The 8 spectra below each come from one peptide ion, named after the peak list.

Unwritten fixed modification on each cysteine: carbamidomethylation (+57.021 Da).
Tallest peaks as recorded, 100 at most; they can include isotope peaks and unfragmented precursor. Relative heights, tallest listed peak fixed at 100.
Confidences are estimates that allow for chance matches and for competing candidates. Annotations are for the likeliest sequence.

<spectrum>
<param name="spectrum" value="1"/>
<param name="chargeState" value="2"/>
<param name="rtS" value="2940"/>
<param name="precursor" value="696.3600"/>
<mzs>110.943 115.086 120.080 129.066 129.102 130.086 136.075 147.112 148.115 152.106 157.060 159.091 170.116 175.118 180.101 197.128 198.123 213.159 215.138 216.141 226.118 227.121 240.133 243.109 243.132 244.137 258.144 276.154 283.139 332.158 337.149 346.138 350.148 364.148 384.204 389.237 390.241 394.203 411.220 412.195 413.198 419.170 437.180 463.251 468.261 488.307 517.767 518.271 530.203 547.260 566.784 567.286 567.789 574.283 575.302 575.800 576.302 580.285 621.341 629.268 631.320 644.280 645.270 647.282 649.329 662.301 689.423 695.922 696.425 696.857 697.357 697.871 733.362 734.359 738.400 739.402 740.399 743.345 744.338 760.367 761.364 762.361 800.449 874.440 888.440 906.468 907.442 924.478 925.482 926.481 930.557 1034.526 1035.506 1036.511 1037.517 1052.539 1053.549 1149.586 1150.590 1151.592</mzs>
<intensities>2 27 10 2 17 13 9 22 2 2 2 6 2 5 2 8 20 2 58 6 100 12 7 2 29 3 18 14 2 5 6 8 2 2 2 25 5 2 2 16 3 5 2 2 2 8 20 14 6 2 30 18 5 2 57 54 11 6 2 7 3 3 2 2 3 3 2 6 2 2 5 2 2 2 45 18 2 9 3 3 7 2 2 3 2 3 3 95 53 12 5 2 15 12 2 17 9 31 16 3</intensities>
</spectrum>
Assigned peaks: 129.102: y1-18, 130.086: y1-17, 136.075: imm. Y, 147.112: y1, 148.115: y1+i, 159.091: imm. W, 198.123: int. PQ-28, 213.159: int. VL, 215.138: a2, 216.141: a2+i, 226.118: int. PQ, 227.121: int. PQ+i, 243.132: b2, 244.137: b2+i, 258.144: y2-18, 276.154: y2, 350.148: int. WY, 389.237: y3, 390.241: y3+i, 412.195: int. PQW, 413.198: int. PQW+i, 419.170: int. WYS-18, 437.180: int. WYS, 463.251: int. YSVL, 488.307: y4, 517.767: y8-18^2, 518.271: y8-18^2+i, 566.784: y9-17^2, 567.286: y9-17^2+i, 567.789: y9-17^2+2i, 575.302: y9^2, 575.800: y9^2+i, 576.302: y9^2+2i, 738.400: y6, 739.402: y6+i, 740.399: y6+2i, 761.364: int. PQWYSV, 762.361: int. PQWYSV+i, 906.468: y7-18, 907.442: y7-17, 924.478: y7, 925.482: y7+i, 926.481: y7+2i, 1034.526: y8-18, 1035.506: y8-17, 1036.511: y8-17+i, 1037.517: y8-17+2i, 1052.539: y8, 1053.549: y8+i, 1149.586: y9, 1150.590: y9+i, 1151.592: y9+2i
Interpretation: LEPQWYSVLEK (0.99)
PTMs: none
Precursor mass error: -5.6 ppm
Source protein: Low affinity immunoglobulin gamma Fc region receptor III-B (FCGR3B, O75015)
Species: Homo sapiens

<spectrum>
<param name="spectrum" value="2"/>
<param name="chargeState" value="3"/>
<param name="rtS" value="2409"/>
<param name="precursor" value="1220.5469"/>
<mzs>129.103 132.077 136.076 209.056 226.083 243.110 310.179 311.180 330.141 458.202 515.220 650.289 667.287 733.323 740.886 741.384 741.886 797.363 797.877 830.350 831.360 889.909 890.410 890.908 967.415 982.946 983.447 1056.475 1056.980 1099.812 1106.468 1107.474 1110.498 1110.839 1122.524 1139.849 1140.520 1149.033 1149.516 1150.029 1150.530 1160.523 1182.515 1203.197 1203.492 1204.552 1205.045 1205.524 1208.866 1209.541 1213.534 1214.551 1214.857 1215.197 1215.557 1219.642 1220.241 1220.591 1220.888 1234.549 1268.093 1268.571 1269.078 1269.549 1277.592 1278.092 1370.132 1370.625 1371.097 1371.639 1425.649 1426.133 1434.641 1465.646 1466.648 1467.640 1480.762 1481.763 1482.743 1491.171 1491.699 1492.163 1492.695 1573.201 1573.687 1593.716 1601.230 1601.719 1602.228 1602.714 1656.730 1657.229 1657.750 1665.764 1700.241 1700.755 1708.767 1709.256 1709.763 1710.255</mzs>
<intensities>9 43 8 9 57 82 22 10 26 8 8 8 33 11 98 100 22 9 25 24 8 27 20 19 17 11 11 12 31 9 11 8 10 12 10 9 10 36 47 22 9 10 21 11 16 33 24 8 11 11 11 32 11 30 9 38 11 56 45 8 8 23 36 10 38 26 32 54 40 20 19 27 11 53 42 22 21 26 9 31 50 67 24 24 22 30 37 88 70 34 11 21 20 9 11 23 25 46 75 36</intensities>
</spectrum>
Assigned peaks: 136.076: imm. Y, 226.083: b2-17, 243.110: b2, 330.141: b3, 458.202: b4, 515.220: b5, 667.287: y5, 733.323: y11^2, 797.363: y12^2, 830.350: y6, 831.360: y6+i, 889.909: y14^2, 890.410: y14^2+i, 890.908: y14^2+2i, 967.415: y7, 982.946: y15^2, 983.447: y15^2+i, 1056.475: y16^2, 1056.980: y16^2+i, 1106.468: b9, 1107.474: b9+i, 1110.498: y26^3, 1110.839: y26^3+i, 1140.520: y18-17^2, 1149.033: y18^2, 1182.515: y9, 1204.552: y19-17^2, 1205.045: y19-17^2+i, 1214.551: p-17^3, 1234.549: b10, 1268.093: y20-18^2, 1268.571: y20-17^2, 1269.078: y20-17^2+i, 1370.132: y21^2, 1370.625: y21^2+i, 1425.649: y22-17^2, 1465.646: y11, 1466.648: y11+i, 1467.640: y11+2i, 1491.171: y23^2, 1593.716: y12, 1601.230: y25^2, 1601.719: y25^2+i, 1602.228: y25^2+2i, 1656.730: y26-17^2, 1657.229: y26-17^2+i, 1700.241: y27-17^2, 1700.755: y27-17^2+i, 1708.767: y27^2, 1709.256: y27^2+i, 1709.763: y27^2+2i, 1710.255: y27^2+3i
Interpretation: NQSQGYNQWQQGQFWGQKPWSQHYHQGYY as its M+1 isotope (0.90)
PTMs: none
Source protein: Heterogeneous nuclear ribonucleoprotein U (HNRNPU, Q00839)
Species: Homo sapiens

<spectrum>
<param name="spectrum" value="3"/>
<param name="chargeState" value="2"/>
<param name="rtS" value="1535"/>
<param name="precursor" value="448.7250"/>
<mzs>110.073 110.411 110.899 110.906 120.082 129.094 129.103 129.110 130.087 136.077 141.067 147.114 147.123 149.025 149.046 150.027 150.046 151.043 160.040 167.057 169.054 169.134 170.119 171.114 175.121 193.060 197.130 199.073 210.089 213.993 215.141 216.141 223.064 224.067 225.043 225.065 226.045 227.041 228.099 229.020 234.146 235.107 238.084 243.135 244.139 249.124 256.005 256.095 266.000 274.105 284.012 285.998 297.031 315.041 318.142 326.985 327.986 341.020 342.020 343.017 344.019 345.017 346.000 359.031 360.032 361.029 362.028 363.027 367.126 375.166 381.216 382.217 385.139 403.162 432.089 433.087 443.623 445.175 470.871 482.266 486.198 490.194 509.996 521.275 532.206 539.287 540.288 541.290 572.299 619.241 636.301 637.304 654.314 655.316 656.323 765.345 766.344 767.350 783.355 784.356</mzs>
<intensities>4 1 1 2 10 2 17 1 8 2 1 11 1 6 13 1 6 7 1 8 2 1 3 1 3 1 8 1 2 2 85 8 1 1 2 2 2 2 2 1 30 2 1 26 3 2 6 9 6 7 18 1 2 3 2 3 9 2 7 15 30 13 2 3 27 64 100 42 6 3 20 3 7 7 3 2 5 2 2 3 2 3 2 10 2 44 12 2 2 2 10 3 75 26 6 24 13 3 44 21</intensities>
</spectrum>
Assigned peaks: 120.082: imm. F, 129.103: y1-18, 130.087: y1-17, 147.114: y1, 215.141: a2, 234.146: y2, 235.107: int. FS, 243.135: b2, 244.139: b2+i, 249.124: int. TF, 256.095: int. DGT-18, 274.105: int. DGT, 381.216: y3, 382.217: y3+i, 482.266: y4, 521.275: y5-18, 539.287: y5, 540.288: y5+i, 541.290: y5+2i, 636.301: y6-18, 637.304: y6-18+i, 654.314: y6, 655.316: y6+i, 656.323: y6+2i, 765.345: y7-18, 766.344: y7-18+i, 767.350: y7-18+2i, 783.355: y7, 784.356: y7+i
Interpretation: IEDGTFSK (0.99)
PTMs: none
Precursor mass error: +7.5 ppm
Source protein: Mimecan (OGN, P20774)
Species: Homo sapiens

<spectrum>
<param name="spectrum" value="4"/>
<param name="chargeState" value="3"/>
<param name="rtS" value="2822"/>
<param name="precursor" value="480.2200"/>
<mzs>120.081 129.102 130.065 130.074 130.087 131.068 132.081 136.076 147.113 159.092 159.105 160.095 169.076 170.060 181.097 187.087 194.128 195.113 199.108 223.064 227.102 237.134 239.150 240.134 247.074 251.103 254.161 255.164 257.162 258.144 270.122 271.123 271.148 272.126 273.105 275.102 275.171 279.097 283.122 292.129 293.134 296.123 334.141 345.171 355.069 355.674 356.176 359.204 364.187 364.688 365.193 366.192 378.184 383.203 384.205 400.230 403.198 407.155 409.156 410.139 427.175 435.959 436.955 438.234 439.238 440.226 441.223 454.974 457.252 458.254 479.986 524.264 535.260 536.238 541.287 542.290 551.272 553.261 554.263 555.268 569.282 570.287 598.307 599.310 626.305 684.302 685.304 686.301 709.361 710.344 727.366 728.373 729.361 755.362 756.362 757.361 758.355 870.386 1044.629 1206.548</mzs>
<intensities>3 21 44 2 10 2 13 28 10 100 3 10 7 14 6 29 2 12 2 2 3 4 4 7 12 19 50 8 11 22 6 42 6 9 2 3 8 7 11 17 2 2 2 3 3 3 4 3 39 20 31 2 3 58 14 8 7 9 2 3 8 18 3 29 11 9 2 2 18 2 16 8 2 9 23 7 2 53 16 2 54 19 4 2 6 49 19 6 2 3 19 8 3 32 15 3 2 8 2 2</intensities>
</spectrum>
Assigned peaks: 129.102: y1-18, 130.087: y1-17, 136.076: imm. Y, 147.113: y1, 159.092: imm. W, 160.095: imm. W+i, 199.108: int. PE-28, 227.102: int. PE, 237.134: b2-17, 247.074: int. MD, 251.103: int. DY-28, 254.161: b2, 255.164: b2+i, 257.162: y2-18, 258.144: y2-17, 275.171: y2, 279.097: int. DY, 292.129: int. YQ, 293.134: int. YQ+i, 334.141: y5-17^2, 378.184: b5^2, 383.203: b3, 384.205: b3+i, 407.155: int. DYQ, 410.139: int. MDY, 438.234: y3, 439.238: y3+i, 536.238: y4-17, 541.287: a4, 542.290: a4+i, 551.272: b4-18, 553.261: y4, 554.263: y4+i, 555.268: y4+2i, 569.282: b4, 570.287: b4+i, 684.302: y5, 685.304: y5+i, 727.366: a5, 728.373: a5+i, 755.362: b5, 756.362: b5+i, 757.361: b5+2i, 870.386: y6
Interpretation: RPEWWMDYQK (0.90)
PTMs: none
Precursor mass error: -8.2 ppm
Source protein: Proenkephalin-A (PENK, P01210)
Species: Homo sapiens

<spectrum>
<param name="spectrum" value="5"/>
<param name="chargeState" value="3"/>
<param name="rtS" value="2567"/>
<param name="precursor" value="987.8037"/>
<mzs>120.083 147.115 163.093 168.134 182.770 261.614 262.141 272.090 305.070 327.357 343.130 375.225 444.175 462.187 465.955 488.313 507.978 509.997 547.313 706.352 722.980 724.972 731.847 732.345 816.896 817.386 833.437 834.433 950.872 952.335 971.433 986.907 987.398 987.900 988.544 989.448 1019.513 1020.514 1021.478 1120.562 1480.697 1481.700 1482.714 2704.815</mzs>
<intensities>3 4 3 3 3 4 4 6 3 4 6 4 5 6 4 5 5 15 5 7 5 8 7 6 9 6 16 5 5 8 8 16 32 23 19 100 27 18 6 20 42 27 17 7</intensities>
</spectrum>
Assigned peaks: 120.083: imm. F, 147.115: y1, 262.141: y2, 375.225: y3, 488.313: y4, 731.847: y13-18^2, 732.345: y13-18^2+i, 833.437: y7, 834.433: y7+i, 1019.513: y8, 1020.514: y8+i, 1120.562: y9, 1480.697: y13, 1481.700: y13+i, 1482.714: y13+2i
Interpretation: [+42.0106]-MIQQTFNLFSTKDSSATWDETLLDK (0.90)
PTMs: acetylation on the N-terminus
Precursor mass error: -7.5 ppm
Source protein: Interferon alpha-5 (IFNA5, P01569)
Species: Homo sapiens

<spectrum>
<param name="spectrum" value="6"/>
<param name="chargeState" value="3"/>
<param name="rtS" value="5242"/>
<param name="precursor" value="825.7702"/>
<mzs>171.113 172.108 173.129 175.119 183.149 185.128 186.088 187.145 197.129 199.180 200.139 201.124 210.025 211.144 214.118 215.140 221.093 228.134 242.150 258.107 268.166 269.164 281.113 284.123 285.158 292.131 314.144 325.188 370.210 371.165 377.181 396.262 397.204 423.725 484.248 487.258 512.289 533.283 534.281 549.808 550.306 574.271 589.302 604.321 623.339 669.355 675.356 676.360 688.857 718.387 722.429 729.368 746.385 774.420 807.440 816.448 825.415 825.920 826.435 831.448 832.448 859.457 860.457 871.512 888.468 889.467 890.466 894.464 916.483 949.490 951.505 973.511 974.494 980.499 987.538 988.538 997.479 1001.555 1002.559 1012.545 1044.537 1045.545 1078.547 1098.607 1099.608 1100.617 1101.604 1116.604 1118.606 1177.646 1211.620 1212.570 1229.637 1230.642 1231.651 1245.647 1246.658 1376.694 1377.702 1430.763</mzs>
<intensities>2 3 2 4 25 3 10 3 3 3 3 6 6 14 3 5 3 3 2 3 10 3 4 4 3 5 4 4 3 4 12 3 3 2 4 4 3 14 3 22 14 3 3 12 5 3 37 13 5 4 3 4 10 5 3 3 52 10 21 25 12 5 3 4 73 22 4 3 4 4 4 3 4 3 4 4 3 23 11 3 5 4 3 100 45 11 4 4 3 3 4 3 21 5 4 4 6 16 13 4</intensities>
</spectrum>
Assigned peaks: 171.113: int. GL, 183.149: int. PL-28, 186.088: int. GQ, 211.144: int. PL, 214.118: int. GGV, 221.093: b2, 228.134: int. GLG, 242.150: int. AGL, 268.166: int. PLG, 285.158: int. GLGG, 292.131: b3, 314.144: int. GAGQ, 325.188: int. PLGG, 377.181: y4, 533.283: y5, 534.281: y5+i, 549.808: y12^2, 550.306: y12^2+i, 604.321: y6, 623.339: y13^2, 675.356: y7, 676.360: y7+i, 718.387: a9, 746.385: b9, 774.420: y8, 831.448: y9, 832.448: y9+i, 859.457: b10, 860.457: b10+i, 888.468: y10, 889.467: y10+i, 890.466: y10+2i, 916.483: b11, 973.511: b12, 1001.555: y11, 1002.559: y11+i, 1044.537: b13, 1045.545: b13+i, 1098.607: y12, 1099.608: y12+i, 1100.617: y12+2i, 1211.620: b15-18, 1229.637: b15, 1230.642: b15+i, 1231.651: b15+2i, 1376.694: b16, 1377.702: b16+i, 1430.763: y15
Interpretation: YGAAGLGGVLGGAGQFPLGGVAARPGFG as its M+1 isotope (0.90)
PTMs: none
Source protein: Elastin (ELN, P15502)
Species: Homo sapiens

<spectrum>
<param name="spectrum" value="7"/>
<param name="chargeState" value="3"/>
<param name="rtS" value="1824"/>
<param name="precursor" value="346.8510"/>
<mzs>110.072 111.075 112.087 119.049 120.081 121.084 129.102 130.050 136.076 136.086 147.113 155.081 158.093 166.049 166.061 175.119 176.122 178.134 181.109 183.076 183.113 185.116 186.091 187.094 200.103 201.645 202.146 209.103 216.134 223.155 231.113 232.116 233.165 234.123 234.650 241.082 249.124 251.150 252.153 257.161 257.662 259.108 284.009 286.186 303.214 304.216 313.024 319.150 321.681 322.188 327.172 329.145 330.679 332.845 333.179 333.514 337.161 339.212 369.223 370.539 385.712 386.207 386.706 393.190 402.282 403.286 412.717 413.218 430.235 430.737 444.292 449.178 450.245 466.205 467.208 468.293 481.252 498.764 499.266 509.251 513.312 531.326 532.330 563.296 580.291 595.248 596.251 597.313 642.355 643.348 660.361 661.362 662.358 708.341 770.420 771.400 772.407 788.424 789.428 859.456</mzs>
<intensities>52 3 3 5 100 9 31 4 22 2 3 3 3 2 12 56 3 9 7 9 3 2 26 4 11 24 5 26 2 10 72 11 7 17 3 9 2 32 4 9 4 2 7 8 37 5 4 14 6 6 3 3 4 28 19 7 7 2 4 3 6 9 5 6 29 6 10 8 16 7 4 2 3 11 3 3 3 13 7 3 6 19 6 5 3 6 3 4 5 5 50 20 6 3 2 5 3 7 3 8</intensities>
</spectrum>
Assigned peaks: 110.072: imm. H, 111.075: imm. H+i, 112.087: imm. R-17, 158.093: y1-17, 175.119: y1, 176.122: y1+i, 201.645: y3^2, 202.146: y3^2+i, 257.161: y4-18^2, 257.662: y4-18^2+i, 286.186: y2-17, 303.214: y2, 304.216: y2+i, 321.681: y5-18^2, 329.145: int. AQE, 385.712: y6-18^2, 386.207: y6-17^2, 386.706: y6-17^2+i, 402.282: y3, 403.286: y3+i, 430.235: y7^2, 430.737: y7^2+i, 513.312: y4-18, 531.326: y4, 532.330: y4+i, 642.355: y5-18, 660.361: y5, 661.362: y5+i, 770.420: y6-18, 771.400: y6-17, 772.407: y6-17+i, 788.424: y6, 789.428: y6+i, 859.456: y7
Interpretation: [+42.0106]-HAQEEVKR (0.99)
PTMs: acetylation on the N-terminus
Precursor mass error: +5.5 ppm
Source protein: 26S proteasome regulatory subunit 6B (PSMC4, P43686)
Species: Homo sapiens

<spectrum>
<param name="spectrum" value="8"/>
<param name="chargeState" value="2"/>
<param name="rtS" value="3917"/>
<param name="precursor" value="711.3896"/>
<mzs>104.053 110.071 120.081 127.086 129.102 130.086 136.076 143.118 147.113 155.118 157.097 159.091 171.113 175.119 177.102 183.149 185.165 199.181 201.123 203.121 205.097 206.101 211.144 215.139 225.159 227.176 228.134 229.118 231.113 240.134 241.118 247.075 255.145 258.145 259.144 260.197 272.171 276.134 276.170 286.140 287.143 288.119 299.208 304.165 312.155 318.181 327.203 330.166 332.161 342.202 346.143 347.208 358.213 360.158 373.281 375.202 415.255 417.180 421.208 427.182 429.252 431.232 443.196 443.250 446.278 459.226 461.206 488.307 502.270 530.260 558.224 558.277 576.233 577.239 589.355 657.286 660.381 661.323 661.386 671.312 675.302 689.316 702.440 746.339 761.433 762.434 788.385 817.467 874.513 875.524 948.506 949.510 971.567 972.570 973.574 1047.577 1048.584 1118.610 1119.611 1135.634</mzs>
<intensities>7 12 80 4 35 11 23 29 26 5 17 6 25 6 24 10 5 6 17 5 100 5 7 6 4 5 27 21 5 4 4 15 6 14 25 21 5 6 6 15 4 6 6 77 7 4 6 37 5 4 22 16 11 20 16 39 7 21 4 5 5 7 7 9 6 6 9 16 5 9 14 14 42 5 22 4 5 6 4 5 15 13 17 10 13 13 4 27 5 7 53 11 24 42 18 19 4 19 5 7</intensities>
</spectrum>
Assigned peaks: 104.053: imm. M, 120.081: imm. F, 129.102: y1-18, 130.086: y1-17, 147.113: y1, 177.102: a2, 205.097: b2, 206.101: b2+i, 228.134: int. GVA, 260.197: y2, 276.170: a3, 304.165: b3, 312.155: int. DIT-18, 327.203: int. GVAV, 330.166: int. DIT, 342.202: int. DII, 346.143: int. VMD, 347.208: a4, 360.158: int. MDI, 373.281: y3, 375.202: b4, 417.180: int. AVMD, 443.250: int. ITDI, 459.226: int. VMDI, 461.206: int. MDIT, 488.307: y4, 589.355: y5, 702.440: y6, 817.467: y7, 948.506: y8, 949.510: y8+i, 1047.577: y9, 1048.584: y9+i, 1118.610: y10, 1119.611: y10+i
Interpretation: FGVAVMDITDIIK (0.99)
PTMs: none
Precursor mass error: +0.7 ppm
Source protein: Dedicator of cytokinesis protein 2 (DOCK2, Q92608)
Species: Homo sapiens

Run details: This one is from Homo sapiens. Tandem mass spectra were obtained by HCD.